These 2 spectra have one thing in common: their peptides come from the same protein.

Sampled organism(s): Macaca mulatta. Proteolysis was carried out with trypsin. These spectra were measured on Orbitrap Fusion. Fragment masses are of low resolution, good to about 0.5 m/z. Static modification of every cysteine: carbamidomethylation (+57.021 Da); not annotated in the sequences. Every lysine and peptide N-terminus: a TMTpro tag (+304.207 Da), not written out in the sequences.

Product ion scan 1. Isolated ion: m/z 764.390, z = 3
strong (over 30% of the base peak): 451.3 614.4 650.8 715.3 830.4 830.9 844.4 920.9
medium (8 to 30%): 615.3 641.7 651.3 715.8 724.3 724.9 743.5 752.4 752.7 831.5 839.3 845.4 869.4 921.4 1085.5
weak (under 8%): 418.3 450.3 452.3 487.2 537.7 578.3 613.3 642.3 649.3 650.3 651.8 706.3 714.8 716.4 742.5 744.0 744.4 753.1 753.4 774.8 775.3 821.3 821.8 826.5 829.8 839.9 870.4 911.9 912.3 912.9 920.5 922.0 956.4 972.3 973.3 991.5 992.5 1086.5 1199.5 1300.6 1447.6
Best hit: LCAGYSENTFTEYK, probability 99%
Matched peaks:
  614.4 y2
  830.4 b12-H2O++
  715.3 b10-H2O++
  451.3 y1
  650.8 b9++
  844.4 y4
  920.9 b13++
  743.5 y3
  615.3 y2 isotope
  724.3 b10++
  641.7 b9-H2O++
  869.4 b5
  839.3 b12++
  845.4 y4 isotope
  1085.5 b7
  991.5 y5
  1300.6 b9
  774.8 b11++
  452.3 y1 isotope
  1199.5 b8
  1447.6 b10
  911.9 b13-H2O++
  870.4 b5 isotope
  821.8 y11++
  706.3 b4
  956.4 b6
  649.3 b3
  826.5 y4-H2O
  418.3 b1
  578.3 b2
  992.5 y5 isotope
  1086.5 b7 isotope

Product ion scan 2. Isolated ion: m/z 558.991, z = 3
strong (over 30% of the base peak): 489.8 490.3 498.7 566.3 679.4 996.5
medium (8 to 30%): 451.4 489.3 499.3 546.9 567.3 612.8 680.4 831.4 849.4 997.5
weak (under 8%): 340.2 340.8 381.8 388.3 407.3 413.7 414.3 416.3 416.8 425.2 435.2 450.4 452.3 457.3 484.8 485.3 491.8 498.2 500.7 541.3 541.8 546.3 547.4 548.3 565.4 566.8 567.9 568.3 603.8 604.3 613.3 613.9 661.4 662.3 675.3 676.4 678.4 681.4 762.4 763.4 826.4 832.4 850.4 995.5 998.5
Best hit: QELSSFIDK, probability 99%
Matched peaks:
  566.3 y2
  489.8 b6-H2O++
  498.7 b6++
  679.4 y3
  996.5 b6
  451.4 y1
  997.5 b6 isotope
  680.4 y3 isotope
  612.8 b8++ or y8-H2O++
  849.4 b5
  831.4 b5-H2O
  675.3 b3
  340.2 y3++
  762.4 b4
  416.3 b5-H2O++
  661.4 y3-H2O
  413.7 y4++
  452.3 y1 isotope
  457.3 y5++
  850.4 b5 isotope
  546.3 b7-H2O++
  603.8 b8-H2O++
  763.4 b4 isotope
  826.4 y4
  676.4 b3 isotope
  662.3 y3-H2O isotope

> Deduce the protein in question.
Vitamin D-binding protein (GC, F6WR51).

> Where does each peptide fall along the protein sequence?
QELSSFIDK (410-418), LCAGYSENTFTEYK (422-435).

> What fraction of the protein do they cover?
Sequence coverage is 5% (23 of 509 residues).